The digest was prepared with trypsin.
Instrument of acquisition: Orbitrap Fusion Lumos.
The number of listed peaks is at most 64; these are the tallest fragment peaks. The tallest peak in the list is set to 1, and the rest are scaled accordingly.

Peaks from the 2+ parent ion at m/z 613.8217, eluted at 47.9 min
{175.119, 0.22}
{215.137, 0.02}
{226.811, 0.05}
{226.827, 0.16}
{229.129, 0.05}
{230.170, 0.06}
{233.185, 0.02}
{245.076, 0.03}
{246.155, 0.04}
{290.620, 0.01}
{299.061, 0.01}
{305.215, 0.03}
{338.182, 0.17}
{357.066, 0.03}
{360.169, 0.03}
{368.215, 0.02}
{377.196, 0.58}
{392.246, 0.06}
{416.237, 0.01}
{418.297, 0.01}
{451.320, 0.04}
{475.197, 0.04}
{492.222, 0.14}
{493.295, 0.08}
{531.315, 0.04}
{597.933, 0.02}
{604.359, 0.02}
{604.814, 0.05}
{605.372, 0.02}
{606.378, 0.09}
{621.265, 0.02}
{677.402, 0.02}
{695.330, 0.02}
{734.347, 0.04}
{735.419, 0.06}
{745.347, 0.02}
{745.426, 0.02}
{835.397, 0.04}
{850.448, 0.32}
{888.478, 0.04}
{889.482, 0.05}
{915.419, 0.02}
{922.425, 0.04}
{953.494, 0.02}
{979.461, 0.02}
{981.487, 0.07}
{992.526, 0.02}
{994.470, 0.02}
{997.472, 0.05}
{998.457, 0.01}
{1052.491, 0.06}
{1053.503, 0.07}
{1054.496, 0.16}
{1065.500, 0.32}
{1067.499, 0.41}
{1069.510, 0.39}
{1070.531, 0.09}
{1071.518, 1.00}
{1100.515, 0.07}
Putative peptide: [+304.2071]-STIEDMAR
ID confidence: 0.99
Other candidates: none close
Error: -0.7 ppm
Matched intensity: 35%
Observed mass: 1225.629 Da
Matched peaks: 175.119 [y1], 229.129 [y2-NH3], 246.155 [y2], 305.215 [cleaved tag], 360.169 [y3-NH3], 377.196 [y3], 392.246 [b1], 475.197 [y4-NH3], 492.222 [y4], 493.295 [b2], 604.814 [precursor-H2O 2+], 606.378 [b3], 621.265 [y5], 734.347 [y6], 735.419 [b4], 835.397 [y7], 850.448 [b5], 953.494 [a6], 981.487 [b6]